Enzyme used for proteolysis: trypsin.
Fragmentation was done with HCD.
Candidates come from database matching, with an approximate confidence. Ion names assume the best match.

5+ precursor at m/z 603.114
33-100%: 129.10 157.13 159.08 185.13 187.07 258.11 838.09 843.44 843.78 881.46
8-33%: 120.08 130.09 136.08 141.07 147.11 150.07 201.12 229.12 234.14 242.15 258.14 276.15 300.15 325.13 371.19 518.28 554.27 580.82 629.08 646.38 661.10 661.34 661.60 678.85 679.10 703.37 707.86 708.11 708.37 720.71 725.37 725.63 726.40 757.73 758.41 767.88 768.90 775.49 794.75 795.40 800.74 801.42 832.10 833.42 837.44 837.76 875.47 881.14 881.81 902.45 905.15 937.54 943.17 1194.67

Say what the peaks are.
y1-18 at 129.10, y1-17 at 130.09, imm. Y at 136.08, y1 at 147.11, a2 at 157.13, b2 at 185.13, internal ADA at 258.11, y2-18 at 258.14, y2 at 276.15, b3 at 300.15, b4 at 371.19, y4 at 518.28, y5 at 646.38, y18(3+) at 757.73, y12(2+) at 768.90, y19(3+) at 800.74, b21(3+) at 832.10, y13(2+) at 833.42, b8-17 at 837.44, y7 at 937.54

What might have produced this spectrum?
LADALQELRAQHEDQVEQYKKELEK
How sure: firm
Lower-ranked matches: none in contention